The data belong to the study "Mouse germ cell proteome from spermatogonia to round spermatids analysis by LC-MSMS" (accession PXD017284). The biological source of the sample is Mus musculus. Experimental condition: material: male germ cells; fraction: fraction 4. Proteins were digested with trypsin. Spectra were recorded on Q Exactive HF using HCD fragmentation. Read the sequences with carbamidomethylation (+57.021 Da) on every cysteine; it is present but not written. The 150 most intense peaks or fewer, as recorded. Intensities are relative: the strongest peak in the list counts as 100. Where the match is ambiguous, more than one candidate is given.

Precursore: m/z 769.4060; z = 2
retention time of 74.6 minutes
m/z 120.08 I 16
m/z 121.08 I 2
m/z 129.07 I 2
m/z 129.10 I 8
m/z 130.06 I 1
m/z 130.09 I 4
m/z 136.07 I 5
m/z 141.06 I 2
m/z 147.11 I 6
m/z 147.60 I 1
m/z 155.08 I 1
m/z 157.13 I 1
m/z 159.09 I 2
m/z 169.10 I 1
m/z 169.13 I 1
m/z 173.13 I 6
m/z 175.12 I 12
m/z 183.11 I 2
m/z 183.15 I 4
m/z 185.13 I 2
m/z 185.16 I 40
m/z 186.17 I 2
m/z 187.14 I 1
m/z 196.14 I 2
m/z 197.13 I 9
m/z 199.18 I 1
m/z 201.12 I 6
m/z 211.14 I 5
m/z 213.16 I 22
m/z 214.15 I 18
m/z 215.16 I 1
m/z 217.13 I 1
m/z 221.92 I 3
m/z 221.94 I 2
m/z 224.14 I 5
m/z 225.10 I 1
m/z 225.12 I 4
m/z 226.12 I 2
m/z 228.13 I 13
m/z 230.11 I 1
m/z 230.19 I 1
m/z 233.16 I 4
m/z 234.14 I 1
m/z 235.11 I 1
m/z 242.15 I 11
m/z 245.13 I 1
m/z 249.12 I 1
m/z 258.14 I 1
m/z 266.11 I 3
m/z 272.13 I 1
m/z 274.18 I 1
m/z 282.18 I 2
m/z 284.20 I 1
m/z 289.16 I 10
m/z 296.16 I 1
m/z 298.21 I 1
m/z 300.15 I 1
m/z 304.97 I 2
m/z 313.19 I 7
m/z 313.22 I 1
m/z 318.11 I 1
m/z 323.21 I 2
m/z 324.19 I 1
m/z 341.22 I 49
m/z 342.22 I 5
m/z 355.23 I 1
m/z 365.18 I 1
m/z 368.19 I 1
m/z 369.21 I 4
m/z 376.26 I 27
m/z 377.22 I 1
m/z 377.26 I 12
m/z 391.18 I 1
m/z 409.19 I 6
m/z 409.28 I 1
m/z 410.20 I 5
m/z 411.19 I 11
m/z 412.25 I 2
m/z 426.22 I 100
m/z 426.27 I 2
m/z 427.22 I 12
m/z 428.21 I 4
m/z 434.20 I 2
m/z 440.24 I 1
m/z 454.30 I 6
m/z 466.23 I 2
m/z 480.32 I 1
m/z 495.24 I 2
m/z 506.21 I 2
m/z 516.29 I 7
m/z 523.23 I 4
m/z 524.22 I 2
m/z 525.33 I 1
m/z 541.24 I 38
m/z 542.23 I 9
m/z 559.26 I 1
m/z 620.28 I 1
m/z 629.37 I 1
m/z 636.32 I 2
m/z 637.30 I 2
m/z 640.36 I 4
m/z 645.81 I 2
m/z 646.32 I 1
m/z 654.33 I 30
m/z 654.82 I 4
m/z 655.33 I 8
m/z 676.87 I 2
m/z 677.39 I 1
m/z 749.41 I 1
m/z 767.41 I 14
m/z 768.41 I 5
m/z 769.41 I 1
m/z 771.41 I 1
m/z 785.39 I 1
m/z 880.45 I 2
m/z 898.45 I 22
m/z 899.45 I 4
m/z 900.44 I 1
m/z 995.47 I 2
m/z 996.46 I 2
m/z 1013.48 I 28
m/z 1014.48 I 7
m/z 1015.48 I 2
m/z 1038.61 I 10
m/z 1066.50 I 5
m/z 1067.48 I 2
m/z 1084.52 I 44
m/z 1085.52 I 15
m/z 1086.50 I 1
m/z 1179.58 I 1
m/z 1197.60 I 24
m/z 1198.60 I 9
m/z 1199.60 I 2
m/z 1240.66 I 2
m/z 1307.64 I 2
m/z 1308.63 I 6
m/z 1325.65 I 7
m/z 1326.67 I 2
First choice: LVQLADMLLN[+0.9840]HNR
Posterior probability: 99%
Runners-up: none
PTMs: deamidation on N10 | Calculated mass: 1536.8082 Da | Matched intensity: 71% | Backbone bonds with an ion: 11 of 12 | Protein match: Myb-binding protein 1A (Mybbp1a, Q7TPV4) | Position in protein: 543-555 | Neutral mass: 1536.797 Da
Ions assigned:
int LA-CO 157.13
y1 175.12
int LA 185.13
a2 185.16
a2 M+1 186.17
b2 213.16
int QL-CO 214.15
int QL-CO M+1 215.16
int VQ 228.13
int QL 242.15
int ML 245.13
y2-NH3 272.13
y2 289.16
int LAD 300.15
int QLA 313.19
a3 313.22
int ADM 318.11
b3-H2O 323.21
b3-NH3 324.19
b3 341.22
b3 M+1 342.22
y3-NH3 409.19
int VQLA 412.25
y3 426.22
y3 M+1 427.22
int QLAD 428.21
b4 454.30
y4-H2O 523.23
y4-NH3 524.22
b5 525.33
y4 541.24
y5-NH3 637.30
b6 640.36
y5 654.33
y11-NH3 2+ 654.82
y5 M+1 655.33
y6 767.41
prec 2+ 769.41
y7 898.45
y7 M+1 899.45
y8-H2O 995.47
y8-NH3 996.46
y8 1013.48
y8 M+1 1014.48
y8 M+2 1015.48
y9-H2O 1066.50
y9-NH3 1067.48
y9 1084.52
y9 M+1 1085.52
y10-H2O 1179.58
y10 1197.60
y10 M+1 1198.60
y10 M+2 1199.60
y11-H2O 1307.64
y11-NH3 1308.63
y11 1325.65